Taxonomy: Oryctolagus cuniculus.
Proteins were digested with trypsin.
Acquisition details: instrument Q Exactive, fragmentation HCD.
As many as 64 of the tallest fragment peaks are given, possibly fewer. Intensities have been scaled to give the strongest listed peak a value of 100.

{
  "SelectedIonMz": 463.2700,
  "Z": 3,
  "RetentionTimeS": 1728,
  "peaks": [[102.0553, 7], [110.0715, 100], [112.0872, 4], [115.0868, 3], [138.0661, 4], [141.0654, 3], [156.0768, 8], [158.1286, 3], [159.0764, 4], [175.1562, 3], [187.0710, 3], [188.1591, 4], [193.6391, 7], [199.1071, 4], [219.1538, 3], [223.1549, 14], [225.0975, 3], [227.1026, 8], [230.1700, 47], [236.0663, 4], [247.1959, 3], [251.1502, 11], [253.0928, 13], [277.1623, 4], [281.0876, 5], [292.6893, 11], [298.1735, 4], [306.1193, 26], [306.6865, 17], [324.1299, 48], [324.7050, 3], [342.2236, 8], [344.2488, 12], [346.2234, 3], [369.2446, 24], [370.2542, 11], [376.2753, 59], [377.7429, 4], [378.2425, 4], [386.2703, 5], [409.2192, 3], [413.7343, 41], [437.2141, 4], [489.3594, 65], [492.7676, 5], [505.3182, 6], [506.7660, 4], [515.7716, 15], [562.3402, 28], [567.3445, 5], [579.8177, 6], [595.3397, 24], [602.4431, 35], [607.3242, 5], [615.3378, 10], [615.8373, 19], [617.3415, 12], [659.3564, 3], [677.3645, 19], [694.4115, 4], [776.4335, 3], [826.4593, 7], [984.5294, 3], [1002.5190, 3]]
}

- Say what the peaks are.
  376.2753 (y1), 505.3182 (y2), 562.3402 (y3), 677.3645 (y4), 776.4335 (y5), 386.2703 (b1), 193.6391 (b1++), 306.6865 (b3++), 826.4593 (b5), 413.7343 (b5++), 506.7660 (b7++), 659.3564 (y4-H2O), 492.7676 (y7-H2O++), 595.3397 (b3-NH3), 298.1735 (b3-NH3++), 694.4115 (b4-NH3), 102.0553 (Imm-E), 112.0872 (Imm-R-NH3), 230.1700 (intact tag)

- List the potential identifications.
  (+229.16)-RPEVDGEK(+229.16)
Estimated probability: 0.99

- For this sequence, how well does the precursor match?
  Error +0.6 ppm vs. calculated m/z 463.2697.

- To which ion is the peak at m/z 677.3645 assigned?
  At m/z 677.3645 the ion is y4, which denotes the last 4 residues (DGEK), charge 1+.

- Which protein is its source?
  Mitochondrial ribosomal protein S28 (MRPS28, G1SE88), residues 61 to 68.